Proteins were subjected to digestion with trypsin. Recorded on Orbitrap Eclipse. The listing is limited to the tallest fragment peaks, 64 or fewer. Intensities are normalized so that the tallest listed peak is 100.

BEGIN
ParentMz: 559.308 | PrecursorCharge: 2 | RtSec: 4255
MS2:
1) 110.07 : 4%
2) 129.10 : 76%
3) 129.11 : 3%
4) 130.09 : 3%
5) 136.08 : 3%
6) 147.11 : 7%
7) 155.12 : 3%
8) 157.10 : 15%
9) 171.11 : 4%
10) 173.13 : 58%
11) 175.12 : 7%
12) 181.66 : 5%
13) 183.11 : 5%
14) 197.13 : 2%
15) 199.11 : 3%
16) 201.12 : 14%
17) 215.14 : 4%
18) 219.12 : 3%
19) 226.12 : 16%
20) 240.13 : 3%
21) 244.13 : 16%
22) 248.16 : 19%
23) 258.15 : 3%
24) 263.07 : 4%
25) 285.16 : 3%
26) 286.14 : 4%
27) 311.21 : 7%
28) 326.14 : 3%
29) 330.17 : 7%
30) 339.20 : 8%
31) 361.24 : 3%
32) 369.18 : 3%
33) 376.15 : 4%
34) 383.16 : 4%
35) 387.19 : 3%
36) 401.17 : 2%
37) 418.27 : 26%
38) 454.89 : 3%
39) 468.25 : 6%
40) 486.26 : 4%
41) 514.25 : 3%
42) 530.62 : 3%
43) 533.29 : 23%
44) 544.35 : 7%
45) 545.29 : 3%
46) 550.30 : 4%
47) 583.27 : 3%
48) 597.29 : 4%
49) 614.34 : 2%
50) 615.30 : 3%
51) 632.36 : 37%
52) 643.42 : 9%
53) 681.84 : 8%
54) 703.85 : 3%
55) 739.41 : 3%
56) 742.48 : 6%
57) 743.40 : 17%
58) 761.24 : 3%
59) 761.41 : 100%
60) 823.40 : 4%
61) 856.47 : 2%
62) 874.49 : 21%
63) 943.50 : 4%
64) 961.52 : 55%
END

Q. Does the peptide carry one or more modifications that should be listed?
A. Yes, as follows: deamidation on N7.

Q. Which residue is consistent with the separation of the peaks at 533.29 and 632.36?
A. Subtraction gives 99.07, which matches the residue mass of valine (V) (99.07).

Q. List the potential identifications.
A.
1) GVSIEVN(deam)GLTK: near certain

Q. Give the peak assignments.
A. a2 (129.10) | y1-NH3 (130.09) | y1 (147.11) | b2 (157.10) | internal GL (171.11) | internal SI-CO (173.13) | internal SI-H2O (183.11) | internal LT-H2O (197.13) | internal SI (201.12) | internal LT (215.14) | b3-H2O (226.12) | b3 (244.13) | y2 (248.16) | y5-H2O^2 (258.15) | internal N(deam)GL (286.14) | internal SIE (330.17) | b4-H2O (339.20) | y3 (361.24) | internal N(deam)GLT (387.19) | internal EVN(deam)G (401.17) | y4 (418.27) | b5-H2O (468.25) | b5 (486.26) | y5 (533.29) | parent-H2O^2 (550.30) | y6 (632.36) | y7-H2O (743.40) | y7 (761.41) | y8-H2O (856.47) | y8 (874.49) | y9-H2O (943.50) | y9 (961.52)

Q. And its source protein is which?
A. Probable ribonucleotide transport ATP-binding protein mkl (mkl, P9WQL5), residues 25 to 35.

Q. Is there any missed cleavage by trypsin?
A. None present.

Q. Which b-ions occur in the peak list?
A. b2, b3 and b5.

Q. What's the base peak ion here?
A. Ion: y7. m/z: 761.41. Corresponds to the last 7 residues (EVNGLTK), charge 1+.